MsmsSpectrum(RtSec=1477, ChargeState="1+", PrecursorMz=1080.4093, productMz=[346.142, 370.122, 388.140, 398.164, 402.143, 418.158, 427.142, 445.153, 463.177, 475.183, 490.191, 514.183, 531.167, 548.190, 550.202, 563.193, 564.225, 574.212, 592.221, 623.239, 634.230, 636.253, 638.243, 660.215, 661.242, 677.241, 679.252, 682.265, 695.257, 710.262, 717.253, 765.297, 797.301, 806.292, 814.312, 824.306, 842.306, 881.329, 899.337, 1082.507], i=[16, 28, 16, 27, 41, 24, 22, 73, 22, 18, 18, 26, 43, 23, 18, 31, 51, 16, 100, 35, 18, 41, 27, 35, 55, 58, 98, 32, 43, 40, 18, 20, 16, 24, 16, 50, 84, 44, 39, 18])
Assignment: GEEEFSYGY
Reliability: confident
Elemental formula: C49H61N9O19; Precursor mass error: -5.9 ppm; Bond coverage: 6 of 8; Observed mass: 1079.402 Da; Order taken from the database: G1-E3
Explained peaks: 636.253 y5+, 765.297 y6+, 445.153 b4+, 592.221 b5+, 679.252 b6+, 842.306 b7+, 899.337 b8+, 427.142 b4-H2O+, 574.212 b5-H2O+, 661.242 b6-H2O+, 824.306 b7-H2O+, 881.329 b8-H2O+, 564.225 a5+, 814.312 a7+, 398.164 internal-FSY

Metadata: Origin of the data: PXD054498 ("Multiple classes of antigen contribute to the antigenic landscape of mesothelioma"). Sample: Homo sapiens. Recorded for this sample: material: pleural effusion cells; clinical group: epithelioid malignant pleural mesothelioma; extract: HLA class I peptides (W6/32 immunoprecipitation). Prep note: protease digestion skipped. Instrument = Bruker Daltonics timsTOF series.